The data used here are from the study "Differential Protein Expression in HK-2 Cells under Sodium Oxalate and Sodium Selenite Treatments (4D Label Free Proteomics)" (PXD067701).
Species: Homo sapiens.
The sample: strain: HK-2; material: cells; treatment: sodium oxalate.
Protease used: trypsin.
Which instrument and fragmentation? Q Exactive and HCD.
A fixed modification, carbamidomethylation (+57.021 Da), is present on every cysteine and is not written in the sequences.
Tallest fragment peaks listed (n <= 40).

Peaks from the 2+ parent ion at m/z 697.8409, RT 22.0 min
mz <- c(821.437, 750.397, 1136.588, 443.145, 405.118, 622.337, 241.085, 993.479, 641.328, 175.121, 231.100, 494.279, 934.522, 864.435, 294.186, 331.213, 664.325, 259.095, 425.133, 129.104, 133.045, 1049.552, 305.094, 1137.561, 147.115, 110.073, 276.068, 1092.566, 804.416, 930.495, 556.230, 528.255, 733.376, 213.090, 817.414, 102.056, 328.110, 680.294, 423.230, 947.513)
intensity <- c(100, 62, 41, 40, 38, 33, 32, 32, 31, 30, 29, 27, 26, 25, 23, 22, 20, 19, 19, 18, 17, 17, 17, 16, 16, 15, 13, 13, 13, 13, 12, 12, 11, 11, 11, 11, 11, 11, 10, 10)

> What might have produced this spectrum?
EESDLAQQYGVR, very strong, 99%

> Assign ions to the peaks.
102.06 (a1+) | 175.12 (y1+) | 231.10 (a2+) | 241.09 (b2-H2O+) | 259.10 (b2+) | 331.21 (y3+) | 443.15 (b4-H2O+) | 494.28 (y4+) | 556.23 (b5-H2O+) | 622.34 (y5+) | 733.38 (y6-NH3+) | 750.40 (y6+) | 804.42 (y7-NH3+) | 821.44 (y7+) | 934.52 (y8+) | 1049.55 (y9+) | 1136.59 (y10+)

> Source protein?
Protein disulfide-isomerase (P4HB, P07237), residues 86 to 97.

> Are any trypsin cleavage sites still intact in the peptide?
No site was missed.